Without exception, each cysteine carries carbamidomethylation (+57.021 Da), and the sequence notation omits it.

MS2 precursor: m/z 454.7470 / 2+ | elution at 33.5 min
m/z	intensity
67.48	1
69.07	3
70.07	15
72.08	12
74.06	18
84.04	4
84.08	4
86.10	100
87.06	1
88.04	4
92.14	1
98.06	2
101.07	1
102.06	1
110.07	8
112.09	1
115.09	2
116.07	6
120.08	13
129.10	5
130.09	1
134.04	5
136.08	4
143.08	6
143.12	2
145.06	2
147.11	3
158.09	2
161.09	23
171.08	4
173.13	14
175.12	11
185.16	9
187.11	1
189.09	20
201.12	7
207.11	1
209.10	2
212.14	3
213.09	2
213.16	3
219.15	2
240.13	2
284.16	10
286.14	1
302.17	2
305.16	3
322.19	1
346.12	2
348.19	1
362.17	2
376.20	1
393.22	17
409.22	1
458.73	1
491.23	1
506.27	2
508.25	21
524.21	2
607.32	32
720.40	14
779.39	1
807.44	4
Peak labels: 86.10 = L/I immonium, 607.32 = y5, 161.09 = a2, 508.25 = y4, 189.09 = b2, 74.06 = a1, 393.22 = y3, 173.13 = SI-28 internal, 720.40 = y6, 120.08 = F immonium, 72.08 = V immonium, 175.12 = y1, 284.16 = b3-18, 185.16 = IV-28 internal, 201.12 = SI internal, 171.08 = b2-18, 88.04 = D immonium, 807.44 = y7, 213.16 = IV internal, 305.16 = y2-17, 158.09 = y1-17, 302.17 = b3, 286.14 = VDA internal, 376.20 = y3-17, 322.19 = y2, 491.23 = y4-17, 112.09 = R-17 immonium
Leading candidate: TSIVDAFR
P(correct): 0.99
Modified residues: none
Calculated monoisotopic mass: 907.4763 Da
Mass error: +3.4 ppm
Explained intensity: 77%
Bond coverage: 7 of 7
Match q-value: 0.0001
Protein match: Cell division protein FtsZ (ftsZ, A3DCK4)
Observed mass: 907.479 Da
Probable second peptide in the scan: AHEDAIFLHCLPAYR [z=4] - 209.10 = b2, 409.22 = y3, 506.27 = y4, 524.21 = b5, 779.39 = y6

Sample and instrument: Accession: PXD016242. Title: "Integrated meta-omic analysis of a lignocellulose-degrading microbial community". The sample: organism: SEM1b microbial consortium (Ruminiclostridium thermocellum, Coprothermobacter proteolyticus, Methanothermobacter thermautotrophicus and others); material: cells from culture; medium: spruce cellulose medium; time: 23 h. Digestion: trypsin. MS2 spectra: HCD, acquired on Q Exactive.